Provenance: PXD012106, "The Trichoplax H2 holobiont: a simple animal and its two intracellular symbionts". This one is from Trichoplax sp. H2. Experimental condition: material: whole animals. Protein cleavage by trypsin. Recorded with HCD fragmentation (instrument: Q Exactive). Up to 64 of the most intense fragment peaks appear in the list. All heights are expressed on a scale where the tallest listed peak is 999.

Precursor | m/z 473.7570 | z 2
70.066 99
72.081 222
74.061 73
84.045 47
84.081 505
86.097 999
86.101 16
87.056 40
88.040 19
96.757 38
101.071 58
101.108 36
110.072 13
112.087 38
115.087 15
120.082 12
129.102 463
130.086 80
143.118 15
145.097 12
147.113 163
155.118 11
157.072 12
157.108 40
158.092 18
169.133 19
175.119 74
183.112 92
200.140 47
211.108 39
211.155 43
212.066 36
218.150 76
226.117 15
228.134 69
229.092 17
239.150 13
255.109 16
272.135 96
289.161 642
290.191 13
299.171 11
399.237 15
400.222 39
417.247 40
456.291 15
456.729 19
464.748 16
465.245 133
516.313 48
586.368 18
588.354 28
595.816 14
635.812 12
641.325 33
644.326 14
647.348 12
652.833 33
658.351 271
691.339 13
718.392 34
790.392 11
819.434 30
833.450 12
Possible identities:
- RVSISDNR (confident, 99%)
Modified residues: none
Monoisotopic mass: 945.4992 Da
Bond coverage: 4 of 7
Source protein: Dolichyl-diphosphooligosaccharide--protein glycosyltransferase subunit 1 (TRIADDRAFT_56383, B3RXZ4)
Position in protein: 51-58
Observed mass: 945.499 Da
Residues whose order the peaks leave open: R1-V2, S3-I4, S5-D6
Annotation: 86.097 -> imm. L/I, 289.161 -> y(2)+, 658.351 -> b(6)+, 72.081 -> imm. V, 465.245 -> p-NH3++, 272.135 -> y(2)-NH3+, 175.119 -> y(1)+, 157.108 -> y(1)-H2O+, 87.056 -> imm. N, 112.087 -> imm. R-NH3, 641.325 -> b(6)-NH3+, 88.040 -> imm. D, 158.092 -> y(1)-NH3+, 464.748 -> p-H2O++, 456.291 -> b(4)+, 691.339 -> y(6)+, 239.150 -> b(2)-NH3+